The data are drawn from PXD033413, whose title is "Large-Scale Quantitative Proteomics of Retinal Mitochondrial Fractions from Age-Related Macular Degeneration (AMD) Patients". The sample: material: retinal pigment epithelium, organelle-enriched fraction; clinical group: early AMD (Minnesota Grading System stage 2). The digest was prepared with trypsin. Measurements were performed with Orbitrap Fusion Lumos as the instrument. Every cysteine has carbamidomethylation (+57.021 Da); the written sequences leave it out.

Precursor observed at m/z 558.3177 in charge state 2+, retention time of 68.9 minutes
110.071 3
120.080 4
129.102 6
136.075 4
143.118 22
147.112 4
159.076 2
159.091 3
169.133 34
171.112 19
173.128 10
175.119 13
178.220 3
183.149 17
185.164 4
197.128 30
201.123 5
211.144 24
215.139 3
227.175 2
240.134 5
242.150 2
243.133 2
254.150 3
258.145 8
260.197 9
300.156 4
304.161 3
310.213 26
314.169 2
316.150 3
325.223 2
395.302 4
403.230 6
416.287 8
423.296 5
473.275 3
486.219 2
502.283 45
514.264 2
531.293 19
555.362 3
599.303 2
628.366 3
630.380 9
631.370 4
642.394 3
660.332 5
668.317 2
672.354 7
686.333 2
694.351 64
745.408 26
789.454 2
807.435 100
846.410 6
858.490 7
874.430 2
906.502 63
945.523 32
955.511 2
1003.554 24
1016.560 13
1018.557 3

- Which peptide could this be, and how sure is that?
  VASLDVDGVIK, probability 99%

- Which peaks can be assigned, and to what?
  129.102 y1-H2O+, 143.118 a2+, 147.112 y1+, 171.112 b2+, 240.134 b3-H2O+, 258.145 b3+, 260.197 y2+, 316.150 internal SLD, 416.287 y4+, 630.380 y6+, 745.408 y7+, 858.490 y8+, 945.523 y9+, 1016.560 y10+
Looks chimeric with: LPVLYQVER, charge 2, m/z 558.82; its peaks: 175.119 y1+, 211.144 b2+, 304.161 y2+, 310.213 b3+, 403.230 y3+, 423.296 b4+, 694.351 y5+, 807.435 y6+, 906.502 y7+, 1003.554 y8+